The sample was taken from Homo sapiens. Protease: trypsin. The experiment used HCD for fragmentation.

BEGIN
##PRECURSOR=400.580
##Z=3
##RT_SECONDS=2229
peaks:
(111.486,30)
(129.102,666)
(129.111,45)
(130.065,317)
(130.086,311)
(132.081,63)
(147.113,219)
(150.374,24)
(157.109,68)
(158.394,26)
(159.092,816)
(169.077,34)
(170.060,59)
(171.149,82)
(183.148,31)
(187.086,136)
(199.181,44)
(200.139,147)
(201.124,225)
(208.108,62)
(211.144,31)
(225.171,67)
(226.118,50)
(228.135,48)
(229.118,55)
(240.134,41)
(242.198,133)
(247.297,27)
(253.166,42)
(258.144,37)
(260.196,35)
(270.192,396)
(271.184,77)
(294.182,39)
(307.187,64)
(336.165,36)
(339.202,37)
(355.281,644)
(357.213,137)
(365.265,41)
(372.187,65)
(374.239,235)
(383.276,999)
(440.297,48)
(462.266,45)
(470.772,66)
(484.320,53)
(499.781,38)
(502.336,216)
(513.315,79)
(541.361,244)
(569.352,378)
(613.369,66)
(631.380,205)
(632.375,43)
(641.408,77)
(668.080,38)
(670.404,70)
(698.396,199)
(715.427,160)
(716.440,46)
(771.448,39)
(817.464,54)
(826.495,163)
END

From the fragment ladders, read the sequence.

The 3+ precursor at m/z 400.580 corresponds to a neutral mass of 1198.718 Da.

y series (read from the C-terminus; start 19.018, water plus a proton):
y1 147.113: +128.095 = K
y2 260.196: +113.083 = L/I
y3 374.239: +114.043 = N
y4 502.336: +128.097 = K
y5 631.380: +129.044 = E
y6 817.464: +186.084 = W
Gap between the last y ion and the whole peptide (MH+): 382.26 = a stretch of undetermined residues

Reading from the N-terminal end, the b series starts at a proton (1.007):
b2 270.192: +269.185 = a mass that would fit L/I + R
b3 383.276: +113.084 = L/I
b4 569.352: +186.076 = W
b5 698.396: +129.044 = E
b6 826.495: +128.099 = K
The whole peptide (MH+ - H2O) lies 355.22 above the last b ion, matching a stretch of undetermined residues

Reading, N- to C-terminus: {269.185}LWEKNLK (unresolved stretches are given as masses). I and L are not distinguished.

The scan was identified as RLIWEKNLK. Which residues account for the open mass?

The gap of 269.185 is RL, calculated 269.185.
The whole peptide comes to 1198.719 Da, against 1198.718 measured.

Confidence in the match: confident, 99%
Identified fragments:
| m/z | ion |
|---|---|
| 129.102 | y1-18 |
| 130.086 | y1-17 |
| 147.113 | y1 |
| 159.092 | immonium W |
| 200.139 | int(NL-28) |
| 228.135 | int(NL) |
| 240.134 | int(EK-18) |
| 242.198 | a2 |
| 253.166 | b2-17 |
| 258.144 | int(EK) |
| 260.196 | y2 |
| 270.192 | b2 |
| 307.187 | y5-18(2+) |
| 355.281 | a3 |
| 357.213 | y3-17 |
| 365.265 | b3-18 |
| 372.187 | int(EKN) |
| 374.239 | y3 |
| 383.276 | b3 |
| 462.266 | b7-17(2+) |
| 470.772 | b7(2+) |
| 502.336 | y4 |
| 513.315 | y8-18(2+) |
| 541.361 | a4 |
| 569.352 | b4 |
| 613.369 | y5-18 |
| 631.380 | y5 |
| 670.404 | a5 |
| 698.396 | b5 |
| 817.464 | y6 |
| 826.495 | b6 |